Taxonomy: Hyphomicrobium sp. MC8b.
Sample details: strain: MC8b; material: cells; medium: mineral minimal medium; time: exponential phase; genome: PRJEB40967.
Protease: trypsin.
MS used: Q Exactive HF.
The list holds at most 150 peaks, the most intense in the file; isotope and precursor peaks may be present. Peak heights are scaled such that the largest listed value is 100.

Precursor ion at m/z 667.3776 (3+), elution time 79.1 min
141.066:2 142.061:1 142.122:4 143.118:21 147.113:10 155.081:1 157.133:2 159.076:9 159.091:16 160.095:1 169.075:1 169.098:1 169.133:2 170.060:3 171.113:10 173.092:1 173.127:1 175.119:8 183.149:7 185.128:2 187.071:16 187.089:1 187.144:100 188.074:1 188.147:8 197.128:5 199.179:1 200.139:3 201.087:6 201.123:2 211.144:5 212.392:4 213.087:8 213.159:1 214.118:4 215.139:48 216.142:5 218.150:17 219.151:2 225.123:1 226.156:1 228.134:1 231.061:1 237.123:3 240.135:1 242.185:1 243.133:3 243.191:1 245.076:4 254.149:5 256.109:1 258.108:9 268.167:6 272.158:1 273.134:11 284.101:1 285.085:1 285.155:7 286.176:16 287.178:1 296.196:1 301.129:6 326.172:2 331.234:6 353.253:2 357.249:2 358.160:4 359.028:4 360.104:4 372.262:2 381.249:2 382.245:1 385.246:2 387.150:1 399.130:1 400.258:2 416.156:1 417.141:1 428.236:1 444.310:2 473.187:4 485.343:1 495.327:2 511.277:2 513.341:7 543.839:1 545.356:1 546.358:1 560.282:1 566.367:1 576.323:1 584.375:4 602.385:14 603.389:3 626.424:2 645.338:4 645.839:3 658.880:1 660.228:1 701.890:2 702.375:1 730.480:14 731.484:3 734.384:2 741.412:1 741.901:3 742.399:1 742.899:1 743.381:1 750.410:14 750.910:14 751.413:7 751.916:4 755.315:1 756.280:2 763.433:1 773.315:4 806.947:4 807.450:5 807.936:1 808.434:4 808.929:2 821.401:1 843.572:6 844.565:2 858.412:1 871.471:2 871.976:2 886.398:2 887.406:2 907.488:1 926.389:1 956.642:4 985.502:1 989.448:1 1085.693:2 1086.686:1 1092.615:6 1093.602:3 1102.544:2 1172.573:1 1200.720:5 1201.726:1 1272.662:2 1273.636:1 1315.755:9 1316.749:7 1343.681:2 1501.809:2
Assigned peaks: nothing assigned
Interpretation: not identified
Neutral mass: 1999.111 Da